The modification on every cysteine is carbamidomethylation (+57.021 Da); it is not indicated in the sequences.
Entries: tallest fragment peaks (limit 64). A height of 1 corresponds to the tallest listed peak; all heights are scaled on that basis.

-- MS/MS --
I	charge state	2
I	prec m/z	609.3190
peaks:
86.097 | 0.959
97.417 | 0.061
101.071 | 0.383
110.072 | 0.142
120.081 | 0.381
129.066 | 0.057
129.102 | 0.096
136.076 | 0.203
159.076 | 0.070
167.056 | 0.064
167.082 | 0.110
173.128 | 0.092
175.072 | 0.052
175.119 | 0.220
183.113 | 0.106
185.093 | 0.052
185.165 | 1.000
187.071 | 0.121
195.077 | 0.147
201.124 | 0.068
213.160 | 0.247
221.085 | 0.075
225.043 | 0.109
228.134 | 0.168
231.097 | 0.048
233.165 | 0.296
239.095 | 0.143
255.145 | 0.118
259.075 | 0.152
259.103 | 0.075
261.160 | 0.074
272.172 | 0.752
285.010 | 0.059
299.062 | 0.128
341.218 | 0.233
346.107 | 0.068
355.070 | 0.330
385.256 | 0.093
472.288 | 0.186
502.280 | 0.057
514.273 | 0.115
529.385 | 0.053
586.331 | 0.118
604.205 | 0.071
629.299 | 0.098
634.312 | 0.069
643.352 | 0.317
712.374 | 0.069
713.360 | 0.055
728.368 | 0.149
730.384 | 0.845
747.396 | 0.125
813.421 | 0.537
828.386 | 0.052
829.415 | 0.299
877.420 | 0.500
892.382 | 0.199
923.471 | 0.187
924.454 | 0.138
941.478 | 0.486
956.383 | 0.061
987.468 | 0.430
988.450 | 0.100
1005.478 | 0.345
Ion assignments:
* 86.097 = imm. L/I
* 101.071 = imm. Q
* 173.128 = internal SL-CO
* 175.119 = y1
* 183.113 = internal SL-H2O
* 185.165 = a2
* 201.124 = internal SL
* 213.160 = b2
* 228.134 = internal VQ
* 255.145 = y2-NH3
* 259.103 = internal SGN
* 272.172 = y2
* 341.218 = b3
* 385.256 = y3
* 472.288 = y4
* 586.331 = y5
* 643.352 = y6
* 712.374 = y7-H2O
* 713.360 = y7-NH3
* 730.384 = y7
* 813.421 = y8-CH4SO
* 877.420 = y8
* 941.478 = y9-CH4SO
* 987.468 = y9-H2O
* 988.450 = y9-NH3
* 1005.478 = y9
Ranking: {"IVQM[+15.9949]SGNSLPR": "very strong"}
Theoretical neutral mass: 1216.6234 Da
Share of listed intensity explained: 64%
Backbone bonds with an ion: 9 of 10
Precursor neutral mass: 1216.623 Da

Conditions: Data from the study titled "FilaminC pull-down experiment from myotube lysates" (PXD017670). Species in the dataset: Homo sapiens and Mus musculus. Recorded for this sample: strain: C2 myotubes; material: myotube lysate pull-down eluate (gel band). The peptides result from digestion with trypsin. Instrument used: Q Exactive. Processing: isotope clusters collapsed and converted to charge 1; other peaks left as measured.